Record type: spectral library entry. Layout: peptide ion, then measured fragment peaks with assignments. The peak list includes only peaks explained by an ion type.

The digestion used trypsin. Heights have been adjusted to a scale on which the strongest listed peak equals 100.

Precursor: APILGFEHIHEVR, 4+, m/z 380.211
m/z 110.0712 intensité 98 <Imm-H>; m/z 120.0808 intensité 99 <Imm-F>; m/z 141.1020 intensité 39 <a2>; m/z 169.0972 intensité 10 <b2>; m/z 175.1192 intensité 44 <y1>; m/z 177.1021 intensité 10 <int GF-CO>; m/z 183.1491 intensité 100 <int PI-CO>; m/z 205.0982 intensité 8 <int GF>; m/z 211.1437 intensité 28 <int PI>; m/z 223.1550 intensité 10 <int HI-CO>
m/z 249.0986 intensité 9 <int EH-H2O>; m/z 251.1513 intensité 21 <int HI>; m/z 267.1092 intensité 20 <int EH>; m/z 274.1868 intensité 70 <y2>; m/z 403.2301 intensité 26 <y3>; m/z 471.1951 intensité 9 <int GFEH>; m/z 540.2888 intensité 86 <y4>; m/z 653.3682 intensité 31 <y5>; m/z 790.4265 intensité 27 <y6>; m/z 919.4838 intensité 7 <y7>
Confidence in the match: firm